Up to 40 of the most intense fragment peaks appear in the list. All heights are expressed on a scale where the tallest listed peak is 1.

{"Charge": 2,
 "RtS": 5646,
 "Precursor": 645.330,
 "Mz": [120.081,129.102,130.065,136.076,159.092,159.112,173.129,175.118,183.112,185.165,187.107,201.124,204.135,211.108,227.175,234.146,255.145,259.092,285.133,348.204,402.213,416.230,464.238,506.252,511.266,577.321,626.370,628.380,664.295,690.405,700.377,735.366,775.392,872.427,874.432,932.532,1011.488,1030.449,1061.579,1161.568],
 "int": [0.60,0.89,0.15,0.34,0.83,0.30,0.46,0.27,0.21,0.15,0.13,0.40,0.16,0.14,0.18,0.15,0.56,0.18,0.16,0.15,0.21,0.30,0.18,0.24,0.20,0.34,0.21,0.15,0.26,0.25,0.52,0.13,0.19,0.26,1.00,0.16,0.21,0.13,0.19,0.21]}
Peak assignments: 416.230 is y3 | 626.370 is y5 | 1161.568 is y9 | 664.295 is b5 | 874.432 is b7 | 1011.488 is b8 | 506.252 is b8^2 | 348.204 is int. PLH | 120.081 is F immonium | 136.076 is Y immonium
Assignment: KYEENPLHFL
Certainty: tentative, 60%
Lower-ranked matches: nothing close

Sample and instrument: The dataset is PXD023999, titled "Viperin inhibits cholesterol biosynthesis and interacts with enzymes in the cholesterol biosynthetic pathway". Species: Homo sapiens. Sample conditions: strain: HEK293T; material: cells; genotype: 3x-FLAG-viperin overexpression; treatment: anti-FLAG pull-down; extract: anti-FLAG immunoprecipitation. Proteolysis: trypsin. MS/MS on Orbitrap Fusion, fragmentation by HCD.